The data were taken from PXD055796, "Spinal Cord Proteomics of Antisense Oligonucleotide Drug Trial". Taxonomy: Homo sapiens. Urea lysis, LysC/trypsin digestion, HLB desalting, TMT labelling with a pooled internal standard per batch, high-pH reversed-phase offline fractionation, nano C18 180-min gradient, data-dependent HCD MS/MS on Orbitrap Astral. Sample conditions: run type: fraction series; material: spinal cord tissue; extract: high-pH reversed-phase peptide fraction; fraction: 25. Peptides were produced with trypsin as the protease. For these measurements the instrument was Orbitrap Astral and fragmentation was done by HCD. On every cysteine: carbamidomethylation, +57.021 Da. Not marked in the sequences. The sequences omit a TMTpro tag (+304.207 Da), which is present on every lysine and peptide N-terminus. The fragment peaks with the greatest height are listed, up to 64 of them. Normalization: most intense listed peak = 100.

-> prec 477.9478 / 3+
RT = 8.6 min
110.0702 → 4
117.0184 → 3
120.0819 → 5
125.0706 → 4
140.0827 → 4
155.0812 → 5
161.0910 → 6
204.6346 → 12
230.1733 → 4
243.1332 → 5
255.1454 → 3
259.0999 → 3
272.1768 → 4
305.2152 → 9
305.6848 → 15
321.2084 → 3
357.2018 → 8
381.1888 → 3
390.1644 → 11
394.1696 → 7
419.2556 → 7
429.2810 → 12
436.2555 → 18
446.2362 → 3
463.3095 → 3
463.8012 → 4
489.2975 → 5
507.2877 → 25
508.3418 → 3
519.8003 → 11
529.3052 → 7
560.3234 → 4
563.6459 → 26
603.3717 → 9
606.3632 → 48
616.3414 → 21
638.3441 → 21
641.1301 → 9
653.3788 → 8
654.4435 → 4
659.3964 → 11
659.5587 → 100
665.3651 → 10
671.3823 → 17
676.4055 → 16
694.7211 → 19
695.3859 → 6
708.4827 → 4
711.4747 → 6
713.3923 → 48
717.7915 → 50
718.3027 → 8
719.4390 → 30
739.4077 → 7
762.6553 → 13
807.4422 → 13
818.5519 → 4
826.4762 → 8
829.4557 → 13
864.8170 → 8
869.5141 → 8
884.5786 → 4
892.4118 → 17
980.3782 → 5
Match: MAVLPGLSSPR [very high]
PTMs: only the fixed ones; Chemical formula: C57[13C]7H111N15[15N]2O17S; Precursor mass error: -1.7 ppm; Matched intensity: 29%; Species: Homo sapiens; Residues whose order the peaks leave open: G6-L7, P10-R11
Peak identities: 272.1768 (y2) | 446.2362 (y4) | 616.3414 (y6) | 713.3923 (y7) | 357.2018 (y7^2) | 826.4762 (y8) | 436.2555 (b1) | 507.2877 (b2) | 606.3632 (b3) | 719.4390 (b4) | 255.1454 (y2-NH3) | 695.3859 (y7-H2O) | 305.2152 (cleaved tag)